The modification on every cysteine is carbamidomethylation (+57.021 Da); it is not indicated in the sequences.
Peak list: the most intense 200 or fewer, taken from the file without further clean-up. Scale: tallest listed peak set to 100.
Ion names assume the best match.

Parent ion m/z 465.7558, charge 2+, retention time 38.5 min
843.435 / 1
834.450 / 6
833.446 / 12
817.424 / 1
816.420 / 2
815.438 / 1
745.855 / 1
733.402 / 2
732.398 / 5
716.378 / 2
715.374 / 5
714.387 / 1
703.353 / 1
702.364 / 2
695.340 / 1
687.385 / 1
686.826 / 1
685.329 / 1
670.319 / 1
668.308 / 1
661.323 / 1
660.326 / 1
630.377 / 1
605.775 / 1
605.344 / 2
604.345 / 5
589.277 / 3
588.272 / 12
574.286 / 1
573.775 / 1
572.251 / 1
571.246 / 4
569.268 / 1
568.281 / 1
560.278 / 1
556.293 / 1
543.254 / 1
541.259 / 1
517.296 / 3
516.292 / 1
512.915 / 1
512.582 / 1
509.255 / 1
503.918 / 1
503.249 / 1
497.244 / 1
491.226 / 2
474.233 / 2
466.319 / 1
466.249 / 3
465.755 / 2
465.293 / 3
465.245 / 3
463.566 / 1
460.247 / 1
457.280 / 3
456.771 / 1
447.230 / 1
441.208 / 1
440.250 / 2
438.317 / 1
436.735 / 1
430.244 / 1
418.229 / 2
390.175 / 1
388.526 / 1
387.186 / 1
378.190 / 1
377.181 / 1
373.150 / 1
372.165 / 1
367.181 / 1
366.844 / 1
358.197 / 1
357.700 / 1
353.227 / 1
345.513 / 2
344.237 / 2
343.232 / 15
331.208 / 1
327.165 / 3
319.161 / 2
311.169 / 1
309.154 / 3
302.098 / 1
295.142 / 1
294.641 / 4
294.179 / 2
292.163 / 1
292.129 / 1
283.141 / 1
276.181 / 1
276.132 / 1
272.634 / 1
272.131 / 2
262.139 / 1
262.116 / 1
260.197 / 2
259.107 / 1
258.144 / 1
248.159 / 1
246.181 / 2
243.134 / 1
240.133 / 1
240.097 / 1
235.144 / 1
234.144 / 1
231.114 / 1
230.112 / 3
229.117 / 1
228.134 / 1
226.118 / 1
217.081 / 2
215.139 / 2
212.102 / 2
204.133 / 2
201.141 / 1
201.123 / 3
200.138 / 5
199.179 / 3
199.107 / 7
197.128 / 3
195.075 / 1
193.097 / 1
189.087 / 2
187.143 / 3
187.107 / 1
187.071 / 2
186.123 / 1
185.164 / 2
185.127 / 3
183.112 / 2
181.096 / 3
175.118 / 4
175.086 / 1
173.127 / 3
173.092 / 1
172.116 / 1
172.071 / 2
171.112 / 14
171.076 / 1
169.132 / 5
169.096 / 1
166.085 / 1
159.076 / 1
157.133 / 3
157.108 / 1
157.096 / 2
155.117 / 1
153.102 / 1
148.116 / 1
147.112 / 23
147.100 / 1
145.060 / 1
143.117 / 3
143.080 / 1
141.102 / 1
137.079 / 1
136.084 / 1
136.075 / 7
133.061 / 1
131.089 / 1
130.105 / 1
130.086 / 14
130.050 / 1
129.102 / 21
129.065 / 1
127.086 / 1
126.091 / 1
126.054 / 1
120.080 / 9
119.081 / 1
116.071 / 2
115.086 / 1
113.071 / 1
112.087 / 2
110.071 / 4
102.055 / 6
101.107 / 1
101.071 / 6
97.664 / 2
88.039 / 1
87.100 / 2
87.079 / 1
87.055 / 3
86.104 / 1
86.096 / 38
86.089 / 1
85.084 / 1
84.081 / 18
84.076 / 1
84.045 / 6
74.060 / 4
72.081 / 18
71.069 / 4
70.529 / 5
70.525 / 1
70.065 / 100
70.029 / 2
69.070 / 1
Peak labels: y1 +K 147.112; y2 +V 246.181; y3 +P 343.232; y4 +N 457.280; y5 +F 604.345; y6 +Q 732.398; y7 +T 833.446; b2 +PT 199.107; b3 +Q 327.165; b4 +F 474.233; b5 +N 588.272; b6 +P 685.329; y1-H2O 129.102; y1-NH3 130.086; y4-NH3 440.250; y6-NH3 715.374; y6-NH3^2 358.197; y7-H2O 815.438; y7-NH3 816.420; b2-H2O 181.096; b3-H2O 309.154; b5-NH3 571.246; b6-NH3 668.308; a2 171.112; a5 560.278; parent^2 465.755; int(PV-CO) 169.132; int(PV) 197.128; int(NP) 212.102; int(TQ) 230.112; int(FN) 262.116; int(QF) 276.132; int(NPV) 311.169; int(TQF) 377.181; int(QFN) 390.175; int(TQFN) 491.226; imm(P) 70.065; imm(V) 72.081; imm(T) 74.060; imm(Q-NH3) 84.045; imm(K-NH3) 84.081; imm(N) 87.055; imm(Q) 101.071; imm(K) 101.107; imm(F) 120.080; imm(P) M+1 71.069; imm(K-NH3) M+1 85.084; y1-H2O M+1 130.105; y1-NH3 M+1 131.089; y1 M+1 148.116; a2 M+1 172.116; int(TQ) M+1 231.114; y3 M+1 344.237; b5-NH3 M+1 572.251; b5 M+1 589.277; y5 M+1 605.344; y6-NH3 M+1 716.378; y6 M+1 733.402; y7-NH3 M+1 817.424; y7 M+1 834.450
Best hit: PTQFNPVK [high]
Mods: none; Elemental formula: C43H67N11O12; Calculated monoisotopic mass: 929.4971 Da; Mass error: -0.0 ppm; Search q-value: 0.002; Neutral mass: 929.497 Da; Termini: one end was not made by the enzyme

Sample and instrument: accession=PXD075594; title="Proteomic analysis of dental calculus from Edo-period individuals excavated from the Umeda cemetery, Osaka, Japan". The sample: organism: Homo sapiens; material: dental calculus (archaeological). Proteolysis: trypsin. Which instrument and fragmentation? Q Exactive Plus and HCD.